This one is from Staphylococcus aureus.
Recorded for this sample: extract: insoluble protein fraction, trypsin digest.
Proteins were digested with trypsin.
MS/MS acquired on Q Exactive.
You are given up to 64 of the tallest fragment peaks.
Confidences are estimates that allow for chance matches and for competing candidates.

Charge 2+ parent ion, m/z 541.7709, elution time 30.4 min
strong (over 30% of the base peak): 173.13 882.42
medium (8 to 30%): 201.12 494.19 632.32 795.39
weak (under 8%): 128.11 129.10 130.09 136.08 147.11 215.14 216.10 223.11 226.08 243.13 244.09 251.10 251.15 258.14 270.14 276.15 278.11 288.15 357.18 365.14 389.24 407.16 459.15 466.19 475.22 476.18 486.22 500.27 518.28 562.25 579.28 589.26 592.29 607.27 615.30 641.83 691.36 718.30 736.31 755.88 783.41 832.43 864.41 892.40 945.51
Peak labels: 882.42 [y7], 173.13 [a2], 494.19 [internal-SYNE], 795.39 [y6], 201.12 [b2], 632.32 [y5], 389.24 [y3], 244.09 [internal-NE], 223.11 [internal-SY-CO], 276.15 [y2], 357.18 [internal-NEI], 518.28 [y4], 365.14 [internal-SYN], 864.41 [y7-H2O], 258.14 [y2-H2O], 407.16 [internal-YNE], 147.11 [y1], 136.08 [immonium Y], 288.15 [b3], 251.10 [internal-SY], 215.14 [internal-EI-CO], 615.30 [y5-NH3], 129.10 [y1-H2O], 270.14 [b3-H2O], 500.27 [y4-H2O], 243.13 [internal-EI], 278.11 [internal-YN], 486.22 [internal-NEIE], 216.10 [internal-NE-CO], 130.09 [y1-NH3], 226.08 [internal-NE-H2O]
Match: SISYNEIEK
Probability correct: 0.99
Precursor mass error: -1.8 ppm; Share of listed intensity explained: 88%; Cleavages seen: 7 of 8; Precursor neutral mass: 1081.527 Da; Order taken from the database: S1-I2